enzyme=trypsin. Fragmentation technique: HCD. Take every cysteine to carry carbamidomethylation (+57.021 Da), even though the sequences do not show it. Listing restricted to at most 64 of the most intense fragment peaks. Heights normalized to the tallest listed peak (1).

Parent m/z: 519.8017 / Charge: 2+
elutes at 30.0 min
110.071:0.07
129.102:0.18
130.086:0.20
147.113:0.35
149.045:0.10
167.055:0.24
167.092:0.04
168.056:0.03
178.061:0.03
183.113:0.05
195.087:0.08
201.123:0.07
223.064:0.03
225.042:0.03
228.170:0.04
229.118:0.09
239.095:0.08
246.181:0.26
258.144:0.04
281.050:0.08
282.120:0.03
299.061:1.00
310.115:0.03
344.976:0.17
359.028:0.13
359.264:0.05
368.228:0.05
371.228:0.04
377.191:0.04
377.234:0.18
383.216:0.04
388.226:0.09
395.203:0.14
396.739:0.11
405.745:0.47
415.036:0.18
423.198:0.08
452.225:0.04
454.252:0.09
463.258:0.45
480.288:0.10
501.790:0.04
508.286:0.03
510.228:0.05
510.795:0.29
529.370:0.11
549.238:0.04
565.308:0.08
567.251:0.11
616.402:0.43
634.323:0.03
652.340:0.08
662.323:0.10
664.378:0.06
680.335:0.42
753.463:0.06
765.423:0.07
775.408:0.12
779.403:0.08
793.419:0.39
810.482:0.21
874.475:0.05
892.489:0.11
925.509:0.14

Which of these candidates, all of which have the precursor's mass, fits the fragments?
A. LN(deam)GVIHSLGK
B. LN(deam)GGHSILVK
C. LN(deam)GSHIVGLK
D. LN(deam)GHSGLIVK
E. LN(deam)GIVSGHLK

D = LN(deam)GHSGLIVK.

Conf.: 0.99
Ions assigned: [(405.745, "y8^2"), (463.258, "y9^2"), (616.402, "y6"), (680.335, "b7"), (793.419, "b8"), (147.113, "y1"), (510.795, "p-18^2"), (246.181, "y2"), (810.482, "y8"), (130.086, "y1-17"), (377.234, "y7^2"), (129.102, "y1-18"), (925.509, "y9"), (395.203, "a4"), (775.408, "b8-18"), (892.489, "b9"), (396.739, "y8-18^2"), (567.251, "b6"), (529.370, "y5"), (662.323, "b7-18"), (229.118, "b2"), (454.252, "y9-18^2"), (423.198, "b4"), (652.340, "a7"), (195.087, "int. GH"), (201.123, "a2"), (765.423, "a8"), (110.071, "imm. H"), (753.463, "y7"), (510.228, "b5"), (874.475, "b9-18"), (359.264, "y3"), (368.228, "y7-18^2"), (167.092, "int. GH-28"), (371.228, "int. SGLI"), (228.170, "y2-18"), (549.238, "b6-18"), (258.144, "a3"), (282.120, "int. GHS"), (310.115, "int. N(deam)GH")]